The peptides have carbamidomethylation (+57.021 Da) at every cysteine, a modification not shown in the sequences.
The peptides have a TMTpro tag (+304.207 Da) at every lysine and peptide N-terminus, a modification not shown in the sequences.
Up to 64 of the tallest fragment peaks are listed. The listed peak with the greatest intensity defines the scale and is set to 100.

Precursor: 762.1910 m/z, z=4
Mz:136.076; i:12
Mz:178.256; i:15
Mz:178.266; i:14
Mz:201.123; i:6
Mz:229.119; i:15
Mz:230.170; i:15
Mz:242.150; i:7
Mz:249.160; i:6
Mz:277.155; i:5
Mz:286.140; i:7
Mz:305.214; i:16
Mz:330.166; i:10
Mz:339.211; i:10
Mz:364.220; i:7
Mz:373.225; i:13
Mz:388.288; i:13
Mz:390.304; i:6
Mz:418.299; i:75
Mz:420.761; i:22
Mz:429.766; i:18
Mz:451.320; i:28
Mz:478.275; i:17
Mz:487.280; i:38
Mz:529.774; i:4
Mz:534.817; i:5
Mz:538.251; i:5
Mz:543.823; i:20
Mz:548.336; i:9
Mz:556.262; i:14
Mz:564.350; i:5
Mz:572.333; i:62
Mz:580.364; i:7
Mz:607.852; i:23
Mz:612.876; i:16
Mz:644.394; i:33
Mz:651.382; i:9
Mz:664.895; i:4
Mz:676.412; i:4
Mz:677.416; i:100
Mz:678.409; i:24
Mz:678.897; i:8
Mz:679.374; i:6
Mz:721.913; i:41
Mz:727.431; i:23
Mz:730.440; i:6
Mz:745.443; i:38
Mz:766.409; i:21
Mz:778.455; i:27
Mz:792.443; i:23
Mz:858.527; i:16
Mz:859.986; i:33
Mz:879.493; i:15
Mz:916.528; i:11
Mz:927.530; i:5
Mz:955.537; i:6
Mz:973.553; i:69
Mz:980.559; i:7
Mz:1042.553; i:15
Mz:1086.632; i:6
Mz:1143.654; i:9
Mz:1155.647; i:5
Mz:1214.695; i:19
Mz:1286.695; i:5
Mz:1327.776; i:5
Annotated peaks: 451.320 -> y1 +K | 580.364 -> y2 +E | 677.416 -> y3 +P | 339.211 -> y3 2+ | 792.443 -> y4 +D | 612.876 -> y5 2+ +K | 721.913 -> y7 2+ +SM | 778.455 -> y8 2+ +L | 859.986 -> y9 2+ +Y | 916.528 -> y10 2+ +L | 980.559 -> y12 2+ +GA | 418.299 -> b1 +L | 644.394 -> b3 +PE | 745.443 -> b4 +T | 858.527 -> b5 +I | 973.553 -> b6 +D | 1086.632 -> b7 +L | 1143.654 -> b8 +G | 1214.695 -> b9 +A | 1327.776 -> b10 +L | 727.431 -> b4-H2O | 955.537 -> b6-H2O | 390.304 -> a1 | 201.123 -> internal-LS | 229.119 -> internal-ID | 242.150 -> internal-LGA | 249.160 -> internal-LY-CO | 277.155 -> internal-LY | 286.140 -> internal-DLG | 330.166 -> internal-TID | 548.336 -> internal-KD | 556.262 -> internal-PETID | 564.350 -> internal-MK | 651.382 -> internal-SMK | 679.374 -> internal-MKD | 766.409 -> internal-SMKD | 136.076 -> immonium Y | 305.214 -> intact tag
Rank 1: LPETIDLGALYLSMKDPEK
Confidence: 99%
Elemental formula: C120[13C]21H232N24[15N]6O40S
Error: +2.0 ppm
Matched intensity: 66%
Bond coverage: 16 of 18
Protein's organism: Mus musculus

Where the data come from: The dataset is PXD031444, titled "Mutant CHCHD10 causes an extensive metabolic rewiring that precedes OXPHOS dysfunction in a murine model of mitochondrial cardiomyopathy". The sample originates from Mus musculus. Sample conditions: material: heart. Proteins were cut into peptides with trypsin. Fragment spectra were generated by HCD and measured on Orbitrap Fusion Lumos.